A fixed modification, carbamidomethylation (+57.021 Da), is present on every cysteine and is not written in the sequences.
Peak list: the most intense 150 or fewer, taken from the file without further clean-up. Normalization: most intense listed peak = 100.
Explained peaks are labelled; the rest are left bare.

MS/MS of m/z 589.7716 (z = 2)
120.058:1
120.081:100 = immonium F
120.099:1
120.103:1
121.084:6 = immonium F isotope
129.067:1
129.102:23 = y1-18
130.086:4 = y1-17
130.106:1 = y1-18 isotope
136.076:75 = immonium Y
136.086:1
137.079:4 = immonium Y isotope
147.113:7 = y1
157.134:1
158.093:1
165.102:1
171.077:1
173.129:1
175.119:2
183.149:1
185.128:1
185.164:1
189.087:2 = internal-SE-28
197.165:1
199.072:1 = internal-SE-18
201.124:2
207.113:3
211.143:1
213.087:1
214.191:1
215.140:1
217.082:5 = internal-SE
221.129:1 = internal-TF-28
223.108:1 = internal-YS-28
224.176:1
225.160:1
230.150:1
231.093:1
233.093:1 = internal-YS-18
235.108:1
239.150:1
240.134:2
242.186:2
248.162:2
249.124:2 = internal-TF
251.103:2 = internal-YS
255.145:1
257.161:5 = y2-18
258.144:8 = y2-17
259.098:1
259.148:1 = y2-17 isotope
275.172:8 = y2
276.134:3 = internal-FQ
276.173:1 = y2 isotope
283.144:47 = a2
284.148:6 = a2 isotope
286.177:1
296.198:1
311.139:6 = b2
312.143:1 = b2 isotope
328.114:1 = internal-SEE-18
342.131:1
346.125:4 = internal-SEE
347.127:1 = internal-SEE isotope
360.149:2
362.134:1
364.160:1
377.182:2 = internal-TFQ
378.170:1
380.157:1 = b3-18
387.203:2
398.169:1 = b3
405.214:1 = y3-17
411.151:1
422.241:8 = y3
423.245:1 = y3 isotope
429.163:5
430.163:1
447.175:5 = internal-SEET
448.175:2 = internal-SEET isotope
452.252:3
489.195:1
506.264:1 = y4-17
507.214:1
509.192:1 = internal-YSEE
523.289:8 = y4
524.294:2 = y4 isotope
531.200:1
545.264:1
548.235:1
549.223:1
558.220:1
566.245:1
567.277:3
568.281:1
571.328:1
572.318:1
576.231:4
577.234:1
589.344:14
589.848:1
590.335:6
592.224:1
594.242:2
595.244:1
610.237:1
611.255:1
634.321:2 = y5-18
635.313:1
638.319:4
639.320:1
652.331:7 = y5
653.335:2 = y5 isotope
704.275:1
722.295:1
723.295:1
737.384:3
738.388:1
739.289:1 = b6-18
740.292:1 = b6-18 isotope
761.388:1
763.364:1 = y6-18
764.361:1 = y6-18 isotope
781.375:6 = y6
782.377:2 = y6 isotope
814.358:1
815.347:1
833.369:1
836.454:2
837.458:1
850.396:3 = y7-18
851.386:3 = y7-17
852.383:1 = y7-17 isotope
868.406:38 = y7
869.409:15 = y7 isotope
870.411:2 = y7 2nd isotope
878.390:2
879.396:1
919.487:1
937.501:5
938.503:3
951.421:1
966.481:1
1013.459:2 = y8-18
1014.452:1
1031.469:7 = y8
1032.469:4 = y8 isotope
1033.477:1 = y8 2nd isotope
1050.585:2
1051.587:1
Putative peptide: FYSEETFQK - 0.99
Calculated monoisotopic mass: 1177.5292 Da
Precursor mass error: -0.4 ppm
Cleavages seen: 8 of 8

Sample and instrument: The sample was digested using trypsin. Recorded with HCD fragmentation (instrument: Q Exactive HF).